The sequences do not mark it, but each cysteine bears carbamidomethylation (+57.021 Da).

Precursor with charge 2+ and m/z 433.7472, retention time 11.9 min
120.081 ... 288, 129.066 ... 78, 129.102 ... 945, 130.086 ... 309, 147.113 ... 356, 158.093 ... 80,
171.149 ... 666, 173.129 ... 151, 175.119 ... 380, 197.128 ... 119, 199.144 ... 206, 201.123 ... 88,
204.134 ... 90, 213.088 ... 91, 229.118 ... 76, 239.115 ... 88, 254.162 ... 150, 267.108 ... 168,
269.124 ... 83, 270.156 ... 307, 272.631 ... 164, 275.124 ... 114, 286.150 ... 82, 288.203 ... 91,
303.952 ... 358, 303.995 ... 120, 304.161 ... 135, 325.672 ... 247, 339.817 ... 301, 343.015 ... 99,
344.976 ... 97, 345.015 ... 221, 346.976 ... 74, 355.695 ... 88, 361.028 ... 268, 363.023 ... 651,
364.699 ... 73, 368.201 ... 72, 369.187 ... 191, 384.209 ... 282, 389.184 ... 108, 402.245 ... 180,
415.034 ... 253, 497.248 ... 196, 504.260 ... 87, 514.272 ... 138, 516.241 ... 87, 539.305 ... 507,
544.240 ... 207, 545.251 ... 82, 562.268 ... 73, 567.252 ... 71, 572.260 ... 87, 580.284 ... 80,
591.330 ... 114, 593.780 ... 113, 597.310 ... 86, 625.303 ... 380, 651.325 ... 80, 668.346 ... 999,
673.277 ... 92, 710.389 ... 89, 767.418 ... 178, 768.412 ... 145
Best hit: VVEHNIR, secure, 99%
PTMs: none
Formula: C37H63N13O11
Theoretical neutral mass: 865.4770 Da
Precursor error: +3.3 ppm
Share of listed intensity explained: 33%
Backbone bonds with an ion: 6 of 6
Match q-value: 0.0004
From protein: 26S proteasome non-ATPase regulatory subunit 12 (PSMD12, O00232)
Position in protein: 358-364
Protein's organism: Homo sapiens
Residues the ladder does not order: none
Peaks accounted for: 175.12 -> y1 +R; 288.20 -> y2 +I; 402.25 -> y3 +N; 539.31 -> y4 +H; 270.16 -> y4(2+); 668.35 -> y5 +E; 767.42 -> y6 +V; 384.21 -> y6(2+); 199.14 -> b2 +VV; 158.09 -> y1-NH3; 651.33 -> y5-NH3; 325.67 -> y5-H2O(2+); 562.27 -> b5-NH3; 171.15 -> a2

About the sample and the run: Organism: Homo sapiens. The sample: run type: blank. The digestion used trypsin. Mass spectrometer: Q Exactive HF. Fragmentation method: HCD.